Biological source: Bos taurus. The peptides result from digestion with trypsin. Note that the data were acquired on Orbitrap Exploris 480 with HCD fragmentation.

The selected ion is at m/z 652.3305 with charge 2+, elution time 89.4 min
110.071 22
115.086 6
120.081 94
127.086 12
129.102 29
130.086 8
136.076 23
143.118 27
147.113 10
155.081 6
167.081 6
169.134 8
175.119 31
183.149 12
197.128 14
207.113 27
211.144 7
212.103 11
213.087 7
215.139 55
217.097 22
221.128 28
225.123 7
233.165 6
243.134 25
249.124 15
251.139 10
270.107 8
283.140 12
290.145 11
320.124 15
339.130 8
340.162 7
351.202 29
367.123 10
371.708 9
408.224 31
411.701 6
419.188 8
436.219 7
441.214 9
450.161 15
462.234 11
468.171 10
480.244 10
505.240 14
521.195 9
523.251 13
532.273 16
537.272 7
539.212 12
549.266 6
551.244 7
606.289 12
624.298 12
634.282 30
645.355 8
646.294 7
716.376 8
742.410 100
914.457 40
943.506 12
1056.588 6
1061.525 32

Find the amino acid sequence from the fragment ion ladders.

The 2+ precursor ion, m/z 652.3305, has neutral mass 1302.646 Da.

For the y series, read from the C-terminus and start from water plus a proton (19.018):
y1 175.119: +156.101 = R
y2 290.145: +115.026 = D
y3 419.188: +129.043 = E
y4 532.273: +113.085 = L/I
y5 645.355: +113.082 = L/I
y6 742.410: +97.055 = P
y7 914.457: +172.047 = D(+57.02)
y8 1061.525: +147.068 = F
Between the last y ion and the whole peptide (MH+): 242.13 = maybe E + L/I, or K + N; order not shown

Together the steps give [242.13 Da]FD(+57.02)PLLEDR, with each open stretch written as its mass. L stands for leucine or isoleucine, which have the same mass.

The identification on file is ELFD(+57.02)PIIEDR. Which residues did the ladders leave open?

242.13: EL, 242.127 by calculation
Whole peptide: calculated 1302.646 Da, measured 1302.646.

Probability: 90%
Fragment annotation:
742.410  y6
120.081  imm F
215.139  a2
914.457  y7
1061.525  y8
175.119  y1
243.134  b2
532.273  y4
290.145  y2
371.708  y6^2
419.188  y3
645.355  y5
225.123  b2-H2O